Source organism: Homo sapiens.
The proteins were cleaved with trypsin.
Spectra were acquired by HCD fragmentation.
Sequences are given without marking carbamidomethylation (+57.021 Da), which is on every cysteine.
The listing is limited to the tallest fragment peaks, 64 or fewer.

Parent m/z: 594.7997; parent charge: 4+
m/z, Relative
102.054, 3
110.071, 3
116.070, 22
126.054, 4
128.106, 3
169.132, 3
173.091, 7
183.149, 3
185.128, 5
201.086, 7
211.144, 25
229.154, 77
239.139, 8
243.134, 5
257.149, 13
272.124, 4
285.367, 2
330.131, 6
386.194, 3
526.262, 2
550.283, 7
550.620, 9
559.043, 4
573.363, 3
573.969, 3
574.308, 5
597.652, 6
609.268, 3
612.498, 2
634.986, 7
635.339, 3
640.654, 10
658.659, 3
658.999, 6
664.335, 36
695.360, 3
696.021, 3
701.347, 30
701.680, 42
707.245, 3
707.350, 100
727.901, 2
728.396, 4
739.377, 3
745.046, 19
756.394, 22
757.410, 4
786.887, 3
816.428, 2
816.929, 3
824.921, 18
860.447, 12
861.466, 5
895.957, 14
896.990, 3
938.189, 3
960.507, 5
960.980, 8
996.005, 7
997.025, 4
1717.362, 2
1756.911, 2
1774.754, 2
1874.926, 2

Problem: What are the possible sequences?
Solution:
1. [Acetyl]-TIEAEAAHGTVTRHYREHQK - 99%

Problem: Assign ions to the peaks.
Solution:
imm(E): 102.054
imm(H): 110.071
a1: 116.070
int(EA-CO): 173.091
int(EA): 201.086
a2: 229.154
b2-H2O: 239.139
int(IE): 243.134
b2: 257.149
int(AEA): 272.124
int(EAE): 330.131
b3: 386.194
y13+++: 550.283
y13+++ 13C: 550.620
y14+++: 573.969
y14+++ 13C: 574.308
y15+++: 597.652
y16+++: 640.654
y17+++: 664.335
b18+++: 701.347
b18+++ 13C: 701.680
y18+++: 707.350
y19+++: 745.046
y12++: 756.394
y13++: 824.921
y6: 860.447
y15++: 895.957
y17++: 996.005

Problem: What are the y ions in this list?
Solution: y6, y12, y13, y14, y15, y16, y17, y18 and y19.

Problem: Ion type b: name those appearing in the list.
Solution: b2, b3 and b18.

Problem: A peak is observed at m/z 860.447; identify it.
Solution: For m/z 860.447, the assignment is y6: the last 6 residues (YREHQK), charge 1+.

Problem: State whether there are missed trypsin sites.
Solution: Cleavage was missed after R13 and R16, for a total of 2.